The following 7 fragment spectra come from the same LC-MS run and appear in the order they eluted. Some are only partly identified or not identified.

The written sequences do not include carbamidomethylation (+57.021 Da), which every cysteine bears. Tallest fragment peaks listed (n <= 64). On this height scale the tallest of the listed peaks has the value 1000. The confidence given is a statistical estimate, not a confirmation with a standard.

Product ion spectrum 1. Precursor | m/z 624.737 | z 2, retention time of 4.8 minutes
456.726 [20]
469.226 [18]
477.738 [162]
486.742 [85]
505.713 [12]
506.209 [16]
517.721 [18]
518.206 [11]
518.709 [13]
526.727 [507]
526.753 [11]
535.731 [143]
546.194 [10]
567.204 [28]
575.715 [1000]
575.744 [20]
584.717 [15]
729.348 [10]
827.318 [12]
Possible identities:
#1 GS[+79.9663]PS[+79.9663]PASVSSGR, probability 10%
#2 GS[+79.9663]PSPASVSS[+79.9663]GR, probability 10%
#3 GS[+79.9663]PSPASVS[+79.9663]SGR, probability 10%
#4 GSPS[+79.9663]PASVSS[+79.9663]GR, probability 10%
#5 something unlisted, probability 60%
Localization is not certain.
Explained peaks (top candidate):
575.744,precursor-H3PO4^2

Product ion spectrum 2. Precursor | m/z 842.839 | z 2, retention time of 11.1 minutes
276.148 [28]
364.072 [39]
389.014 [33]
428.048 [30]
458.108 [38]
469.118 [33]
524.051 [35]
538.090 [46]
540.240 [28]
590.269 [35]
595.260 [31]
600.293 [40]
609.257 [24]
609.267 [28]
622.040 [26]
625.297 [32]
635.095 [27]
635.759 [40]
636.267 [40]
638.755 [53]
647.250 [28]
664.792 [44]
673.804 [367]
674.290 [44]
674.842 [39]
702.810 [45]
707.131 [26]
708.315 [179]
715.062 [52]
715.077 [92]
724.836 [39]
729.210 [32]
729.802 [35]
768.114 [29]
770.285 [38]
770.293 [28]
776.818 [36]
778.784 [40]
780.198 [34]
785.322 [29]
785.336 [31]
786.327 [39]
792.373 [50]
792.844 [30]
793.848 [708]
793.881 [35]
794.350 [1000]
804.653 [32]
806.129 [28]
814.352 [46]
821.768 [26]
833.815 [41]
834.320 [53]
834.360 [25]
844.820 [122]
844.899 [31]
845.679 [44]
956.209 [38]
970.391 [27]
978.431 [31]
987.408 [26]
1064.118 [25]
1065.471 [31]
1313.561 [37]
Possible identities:
#1 GNS[+79.9663]PPSSGEACREEK, probability 90%
Molecular formula: C62H102N21O30PS
Explained peaks:
609.267,b7-H3PO4
664.792,y12-H2O^2
673.804,y12^2
708.315,y13-H3PO4^2
792.373,y6
793.848,precursor-H3PO4^2
794.350,precursor-H3PO4^2+i
833.815,precursor-H2O^2
834.320,precursor-NH3^2
978.431,y8
1065.471,y9

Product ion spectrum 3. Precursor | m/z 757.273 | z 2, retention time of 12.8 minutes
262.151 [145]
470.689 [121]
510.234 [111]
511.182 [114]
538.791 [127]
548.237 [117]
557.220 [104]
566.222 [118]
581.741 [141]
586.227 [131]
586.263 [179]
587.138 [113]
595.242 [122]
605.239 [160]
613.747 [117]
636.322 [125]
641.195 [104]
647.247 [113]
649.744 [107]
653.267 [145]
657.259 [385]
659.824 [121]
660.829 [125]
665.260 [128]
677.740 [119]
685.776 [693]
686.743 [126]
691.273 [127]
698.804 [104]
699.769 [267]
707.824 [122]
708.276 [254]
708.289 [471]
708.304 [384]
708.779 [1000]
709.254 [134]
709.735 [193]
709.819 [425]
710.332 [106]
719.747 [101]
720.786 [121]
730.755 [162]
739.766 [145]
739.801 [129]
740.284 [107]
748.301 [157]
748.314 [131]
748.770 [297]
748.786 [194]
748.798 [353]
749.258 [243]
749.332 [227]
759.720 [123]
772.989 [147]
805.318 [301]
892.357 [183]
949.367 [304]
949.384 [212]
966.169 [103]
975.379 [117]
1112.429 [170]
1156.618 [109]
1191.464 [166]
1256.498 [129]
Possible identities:
#1 SHNSWENS[+79.9663]DDSR, probability 30%
#2 SHNS[+79.9663]WENSDDSR, probability 25%
#3 S[+79.9663]HNSWENSDDSR, probability 5%
#4 something unlisted, probability 40%
Localization is not certain.
Explained peaks (top candidate):
262.151,y2
641.195,y5-H2O
708.276,precursor-H3PO4^2
748.770,precursor-NH3^2
1191.464,y10-H3PO4

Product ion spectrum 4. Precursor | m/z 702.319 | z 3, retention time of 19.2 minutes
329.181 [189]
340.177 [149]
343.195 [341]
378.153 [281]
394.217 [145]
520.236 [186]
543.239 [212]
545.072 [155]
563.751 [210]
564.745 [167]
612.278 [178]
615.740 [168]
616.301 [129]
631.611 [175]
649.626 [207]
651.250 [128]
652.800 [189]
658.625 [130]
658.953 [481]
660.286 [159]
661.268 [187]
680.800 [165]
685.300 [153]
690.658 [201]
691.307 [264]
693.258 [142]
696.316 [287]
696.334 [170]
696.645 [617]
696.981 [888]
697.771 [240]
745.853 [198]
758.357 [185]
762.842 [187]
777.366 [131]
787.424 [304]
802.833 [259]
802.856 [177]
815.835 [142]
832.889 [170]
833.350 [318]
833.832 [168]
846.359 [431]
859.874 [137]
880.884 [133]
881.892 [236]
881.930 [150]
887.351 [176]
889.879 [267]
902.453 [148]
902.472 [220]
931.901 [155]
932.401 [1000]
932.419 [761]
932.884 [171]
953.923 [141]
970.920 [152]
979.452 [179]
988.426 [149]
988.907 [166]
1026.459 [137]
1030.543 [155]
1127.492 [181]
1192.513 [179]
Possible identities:
#1 LQTASDESY[+79.9663]KDPTNIQSK, probability 75%
#2 LQTASDES[+79.9663]YKDPTNIQSK, probability 20%
Localization is not certain.
Explained peaks (top candidate):
329.181,int. TNI
343.195,b3
394.217,y7^2
616.301,b6
651.250,b11-NH3^2
680.800,y11^2
696.316,precursor-H2O^3
696.645,precursor-NH3^3
696.981,precursor-NH3^3+i
787.424,y7
802.856,y13^2
815.835,b14^2
846.359,y14^2
881.892,y15^2
902.453,y8
932.401,y16^2
970.920,b17-H2O^2
1030.543,y9

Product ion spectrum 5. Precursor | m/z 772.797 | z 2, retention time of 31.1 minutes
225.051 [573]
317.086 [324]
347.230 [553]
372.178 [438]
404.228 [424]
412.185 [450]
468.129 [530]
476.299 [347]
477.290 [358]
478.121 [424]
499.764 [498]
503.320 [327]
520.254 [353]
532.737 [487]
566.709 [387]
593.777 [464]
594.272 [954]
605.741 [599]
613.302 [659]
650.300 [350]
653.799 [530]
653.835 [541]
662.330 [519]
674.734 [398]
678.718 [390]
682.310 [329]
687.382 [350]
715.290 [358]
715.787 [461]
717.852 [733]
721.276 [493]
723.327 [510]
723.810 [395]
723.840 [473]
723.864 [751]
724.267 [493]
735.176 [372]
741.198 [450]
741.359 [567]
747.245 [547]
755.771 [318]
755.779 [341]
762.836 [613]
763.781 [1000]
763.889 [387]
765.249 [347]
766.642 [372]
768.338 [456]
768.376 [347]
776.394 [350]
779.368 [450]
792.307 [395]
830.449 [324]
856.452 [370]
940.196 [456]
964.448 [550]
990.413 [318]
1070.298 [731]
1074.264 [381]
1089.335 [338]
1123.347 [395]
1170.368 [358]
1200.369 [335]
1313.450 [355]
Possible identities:
#1 DY[+79.9663]HSY[+79.9663]MLQISK, probability 50%
#2 DY[+79.9663]HS[+79.9663]YMLQISK, probability 25%
#3 DYHS[+79.9663]Y[+79.9663]MLQISK, probability 10%
Localization is not certain.
Explained peaks (top candidate):
347.230,y3
468.129,a3
478.121,b3-H2O
593.777,y9^2
715.290,y10^2
715.787,y10^2+i
723.810,precursor-H3PO4^2
763.781,precursor-H2O^2
1070.298,b7

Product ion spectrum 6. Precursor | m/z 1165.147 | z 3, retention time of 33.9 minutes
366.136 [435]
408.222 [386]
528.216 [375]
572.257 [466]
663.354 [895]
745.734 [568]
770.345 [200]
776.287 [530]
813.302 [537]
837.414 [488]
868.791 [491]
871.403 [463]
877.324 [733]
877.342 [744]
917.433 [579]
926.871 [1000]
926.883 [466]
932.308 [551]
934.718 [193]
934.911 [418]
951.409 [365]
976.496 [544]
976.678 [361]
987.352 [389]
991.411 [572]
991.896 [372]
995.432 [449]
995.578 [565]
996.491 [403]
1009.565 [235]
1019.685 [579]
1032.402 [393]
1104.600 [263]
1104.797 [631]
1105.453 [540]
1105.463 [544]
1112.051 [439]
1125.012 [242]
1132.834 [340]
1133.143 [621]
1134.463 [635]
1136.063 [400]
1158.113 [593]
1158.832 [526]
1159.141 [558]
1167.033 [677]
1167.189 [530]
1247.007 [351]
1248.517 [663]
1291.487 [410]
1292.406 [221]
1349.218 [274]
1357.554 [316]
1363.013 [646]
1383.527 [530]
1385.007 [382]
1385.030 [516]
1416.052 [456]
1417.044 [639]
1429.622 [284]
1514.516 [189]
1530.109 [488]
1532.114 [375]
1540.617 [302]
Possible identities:
#1 [-17.0265]-QAPGVGAVGGGS[+79.9663]PEREEVGAGYNSEDEY[+79.9663]EAAAAR, probability 40%
#2 [-17.0265]-QAPGVGAVGGGS[+79.9663]PEREEVGAGY[+79.9663]NSEDEYEAAAAR, probability 15%
#3 something unlisted, probability 45%
Localization is not certain.
Explained peaks (top candidate):
663.354,b8
776.287,y13-NH3^2
813.302,y14^2
877.342,y16^2
926.871,y17^2
934.911,b20^2
991.411,y18^2
1159.141,precursor-H2O^3
1247.007,y22^2
1291.487,y11
1416.052,y26^2

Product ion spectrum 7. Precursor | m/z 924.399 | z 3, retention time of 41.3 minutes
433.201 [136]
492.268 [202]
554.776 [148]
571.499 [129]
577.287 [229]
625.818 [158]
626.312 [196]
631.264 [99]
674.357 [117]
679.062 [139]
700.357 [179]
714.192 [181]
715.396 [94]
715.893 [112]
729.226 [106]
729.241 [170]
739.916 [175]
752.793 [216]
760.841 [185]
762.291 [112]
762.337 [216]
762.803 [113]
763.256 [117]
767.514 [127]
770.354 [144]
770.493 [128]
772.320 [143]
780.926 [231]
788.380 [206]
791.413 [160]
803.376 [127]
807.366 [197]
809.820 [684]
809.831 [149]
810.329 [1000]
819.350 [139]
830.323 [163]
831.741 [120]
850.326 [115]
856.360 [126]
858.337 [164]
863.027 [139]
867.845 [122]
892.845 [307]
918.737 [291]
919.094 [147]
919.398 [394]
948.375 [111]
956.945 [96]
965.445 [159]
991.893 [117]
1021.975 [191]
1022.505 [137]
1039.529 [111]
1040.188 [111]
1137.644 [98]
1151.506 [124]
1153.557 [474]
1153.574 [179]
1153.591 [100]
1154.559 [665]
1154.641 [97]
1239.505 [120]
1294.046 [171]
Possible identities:
#1 LALPGHAESYNPPPEY[+79.9663]LLS[+79.9663]EEER, probability 90%
Molecular formula: C117H177N29O45P2; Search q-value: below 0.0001
Explained peaks:
433.201,y3
577.287,b11^2
625.818,b12^2
631.264,y5-H3PO4
729.241,y5
752.793,y11-NH3^2
760.841,y12-H3PO4^2
809.820,y12^2
810.329,y12^2+i
858.337,y13-NH3^2
863.027,y21^3
918.737,precursor-NH3^3
948.375,y14^2
956.945,b17-NH3^2
965.445,b17^2
991.893,y15^2
1021.975,b18^2
1039.529,b10
1153.557,b11
1154.559,b11+i
1294.046,y21^2

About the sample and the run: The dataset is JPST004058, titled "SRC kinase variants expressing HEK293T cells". Organism of origin: Homo sapiens. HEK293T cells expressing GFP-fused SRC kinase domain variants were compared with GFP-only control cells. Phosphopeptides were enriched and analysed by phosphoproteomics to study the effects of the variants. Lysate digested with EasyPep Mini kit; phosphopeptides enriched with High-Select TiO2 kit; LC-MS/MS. Conditions of this sample: strain: HEK293T; material: cell lysate; extract: TiO2 phosphopeptide enrichment. Protease: trypsin.